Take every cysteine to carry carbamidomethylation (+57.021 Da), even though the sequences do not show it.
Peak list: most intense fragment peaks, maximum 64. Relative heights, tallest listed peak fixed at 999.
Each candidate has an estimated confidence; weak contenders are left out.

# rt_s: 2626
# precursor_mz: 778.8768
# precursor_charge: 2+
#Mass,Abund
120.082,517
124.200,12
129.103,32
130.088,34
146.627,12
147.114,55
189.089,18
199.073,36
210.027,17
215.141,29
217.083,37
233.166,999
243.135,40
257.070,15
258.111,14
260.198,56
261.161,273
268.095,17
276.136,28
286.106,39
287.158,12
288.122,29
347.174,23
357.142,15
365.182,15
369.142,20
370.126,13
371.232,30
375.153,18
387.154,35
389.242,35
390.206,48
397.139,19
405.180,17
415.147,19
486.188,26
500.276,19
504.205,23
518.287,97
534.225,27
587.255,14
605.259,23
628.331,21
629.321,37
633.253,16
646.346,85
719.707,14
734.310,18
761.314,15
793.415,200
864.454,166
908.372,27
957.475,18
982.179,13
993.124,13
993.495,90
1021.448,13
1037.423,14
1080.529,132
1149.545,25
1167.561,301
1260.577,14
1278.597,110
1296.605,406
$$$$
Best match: FIESSEAFQEELK
Posterior probability: 0.99
Formula: C70H105N15O25
Calculated mass: 1555.7406 Da
Mass error: -1.0 ppm
Bonds covered: 11 of 12
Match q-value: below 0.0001
Protein: SWI/SNF-related matrix-associated actin-dependent regulator of chromatin subfamily E member 1-like isoform X1 (LOC113500358, A0A7E5W8B8)
Position in protein: 340-352
Residues whose order the peaks leave open: F1-I2
Annotation:
- 147.114: y1
- 260.198: y2
- 389.242: y3
- 518.287: y4
- 646.346: y5
- 793.415: y6
- 864.454: y7
- 993.495: y8
- 1080.529: y9
- 1167.561: y10
- 1296.605: y11
- 261.161: b2
- 390.206: b3
- 129.103: y1-H2O
- 130.088: y1-NH3
- 371.232: y3-H2O
- 500.276: y4-H2O
- 628.331: y5-H2O
- 629.321: y5-NH3
- 1149.545: y10-H2O
- 1278.597: y11-H2O
- 233.166: a2
- 189.089: int. ES-CO
- 199.073: int. ES-H2O
- 215.141: int. IE-CO
- 217.083: int. ES
- 243.135: int. IE
- 258.111: int. QE
- 276.136: int. FQ
- 288.122: int. SEA
- 347.174: int. AFQ
- 369.142: int. QEE-H2O
- 375.153: int. SSEA
- 387.154: int. QEE
- 405.180: int. FQE
- 534.225: int. FQEE
- 120.082: F immonium

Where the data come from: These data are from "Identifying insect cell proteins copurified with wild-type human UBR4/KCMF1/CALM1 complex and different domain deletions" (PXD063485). The biological material was derived from Trichoplusia ni. Proteolytic enzyme: trypsin. Fragmentation by HCD; spectra measured on Orbitrap Exploris 480.